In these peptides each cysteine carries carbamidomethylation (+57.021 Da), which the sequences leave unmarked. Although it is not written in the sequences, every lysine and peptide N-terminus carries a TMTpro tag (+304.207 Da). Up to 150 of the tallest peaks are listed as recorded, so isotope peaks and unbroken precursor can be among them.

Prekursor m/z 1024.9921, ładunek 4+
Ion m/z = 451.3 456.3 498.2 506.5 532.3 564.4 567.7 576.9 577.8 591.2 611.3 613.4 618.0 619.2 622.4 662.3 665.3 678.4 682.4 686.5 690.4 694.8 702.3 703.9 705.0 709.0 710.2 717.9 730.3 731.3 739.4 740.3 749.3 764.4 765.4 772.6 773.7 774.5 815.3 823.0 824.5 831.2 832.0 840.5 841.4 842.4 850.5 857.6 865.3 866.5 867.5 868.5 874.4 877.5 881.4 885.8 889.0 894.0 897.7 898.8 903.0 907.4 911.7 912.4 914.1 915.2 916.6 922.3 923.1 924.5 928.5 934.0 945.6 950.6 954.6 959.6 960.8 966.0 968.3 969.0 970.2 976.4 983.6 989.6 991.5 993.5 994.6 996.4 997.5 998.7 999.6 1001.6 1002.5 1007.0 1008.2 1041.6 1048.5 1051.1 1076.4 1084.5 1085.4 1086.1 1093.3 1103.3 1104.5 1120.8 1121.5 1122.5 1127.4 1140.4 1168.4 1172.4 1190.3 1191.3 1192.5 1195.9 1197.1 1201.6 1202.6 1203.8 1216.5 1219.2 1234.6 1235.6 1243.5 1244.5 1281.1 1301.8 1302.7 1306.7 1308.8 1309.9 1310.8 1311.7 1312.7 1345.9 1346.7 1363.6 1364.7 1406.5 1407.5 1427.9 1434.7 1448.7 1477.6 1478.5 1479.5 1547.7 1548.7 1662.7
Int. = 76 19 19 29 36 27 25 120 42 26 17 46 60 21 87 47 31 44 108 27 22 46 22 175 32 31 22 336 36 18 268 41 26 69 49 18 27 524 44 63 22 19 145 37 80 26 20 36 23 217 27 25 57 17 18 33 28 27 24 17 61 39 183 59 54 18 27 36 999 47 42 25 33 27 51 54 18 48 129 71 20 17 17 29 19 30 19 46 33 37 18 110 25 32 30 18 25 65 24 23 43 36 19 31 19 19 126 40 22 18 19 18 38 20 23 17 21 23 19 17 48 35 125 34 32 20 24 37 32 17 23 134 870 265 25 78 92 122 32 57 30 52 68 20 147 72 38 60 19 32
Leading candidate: SSWVM[Oxidation]TCAYAPSGN[Deamidated]YVACGGLDNICSIYNLK (likely, 70%)
Explained peaks: 564.4 = y2; 678.4 = y3; 841.4 = y4; 954.6 = y5; 1201.6 = y7; 1001.6 = y15^2+; 1310.8 = y21^2+; 665.3 = b3; 764.4 = b4; 1243.5 = b8; 622.4 = b8^2+; 1406.5 = b9; 703.9 = b9^2+; 1477.6 = b10; 739.4 = b10^2+; 842.4 = y4 isotope; 1202.6 = y7 isotope; 1244.5 = b8 isotope; 1407.5 = b9 isotope; 1478.5 = b10 isotope

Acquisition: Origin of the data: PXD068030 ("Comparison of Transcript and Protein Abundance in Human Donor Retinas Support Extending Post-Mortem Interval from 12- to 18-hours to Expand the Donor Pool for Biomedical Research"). Sample source (organism): Homo sapiens. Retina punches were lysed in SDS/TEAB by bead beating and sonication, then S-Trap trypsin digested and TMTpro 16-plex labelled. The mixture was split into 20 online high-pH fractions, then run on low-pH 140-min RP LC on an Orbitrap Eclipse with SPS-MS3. Sample details: material: retina (macular punch inferior to fovea); mixed in multiplex: post-mortem interval 12 h and 18 h, 7 donors; fraction: high pH fraction 31% acetonitrile. Proteins were proteolysed with trypsin. For these measurements the instrument was Orbitrap Eclipse and fragmentation was done by CID. Fragment masses are of low resolution, good to about 0.5 m/z.